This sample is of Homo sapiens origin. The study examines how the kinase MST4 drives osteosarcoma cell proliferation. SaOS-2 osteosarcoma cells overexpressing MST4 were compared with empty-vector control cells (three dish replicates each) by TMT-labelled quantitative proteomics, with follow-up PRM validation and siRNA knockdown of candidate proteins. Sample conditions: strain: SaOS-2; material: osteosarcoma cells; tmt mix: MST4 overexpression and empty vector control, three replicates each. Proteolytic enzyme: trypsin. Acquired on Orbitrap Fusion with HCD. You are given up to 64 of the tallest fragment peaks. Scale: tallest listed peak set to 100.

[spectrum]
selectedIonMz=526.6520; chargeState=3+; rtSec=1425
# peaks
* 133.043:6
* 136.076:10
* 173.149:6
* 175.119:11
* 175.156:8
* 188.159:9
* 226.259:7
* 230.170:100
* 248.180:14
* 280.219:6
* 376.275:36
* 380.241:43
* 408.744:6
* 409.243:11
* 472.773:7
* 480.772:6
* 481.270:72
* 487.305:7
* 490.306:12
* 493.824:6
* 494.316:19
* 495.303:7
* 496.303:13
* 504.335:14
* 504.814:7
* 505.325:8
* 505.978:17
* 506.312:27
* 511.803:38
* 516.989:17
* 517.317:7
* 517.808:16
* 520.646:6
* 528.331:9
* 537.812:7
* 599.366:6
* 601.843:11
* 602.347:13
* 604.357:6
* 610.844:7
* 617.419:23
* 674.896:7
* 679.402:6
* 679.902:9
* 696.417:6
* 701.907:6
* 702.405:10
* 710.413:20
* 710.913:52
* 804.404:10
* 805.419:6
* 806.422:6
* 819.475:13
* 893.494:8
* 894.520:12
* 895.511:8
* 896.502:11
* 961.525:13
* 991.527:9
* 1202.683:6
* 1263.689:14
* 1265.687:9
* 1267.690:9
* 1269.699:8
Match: (tmt)-K(tmt)GDSDLQK(tmt)
Estimated confidence: 0.99
Modifications: a TMT 6/10/11-plex tag on the N-terminus, a TMT 6/10/11-plex tag on K1 and a TMT 6/10/11-plex tag on K8 | Chemical formula: C60[13C]12H123N14[15N]3O21 | Calculated monoisotopic mass: 1576.9393 Da | Mass error: -3.3 ppm | Cleavages seen: 5 of 7 | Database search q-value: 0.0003 | Organism: Homo sapiens | Order taken from the database: G2-D3, S4-D5
Ion assignments:
m/z 230.170: whole tag
m/z 376.275: y1+
m/z 380.241: b3++
m/z 481.270: b5++
m/z 487.305: y2-NH3+
m/z 504.335: y2+
m/z 520.646: prec-H2O+++
m/z 537.812: b6++
m/z 601.843: b7++
m/z 602.347: b7++ M+1
m/z 617.419: y3+
m/z 819.475: y5+
m/z 961.525: b5+
m/z 991.527: y7+
m/z 1202.683: b7+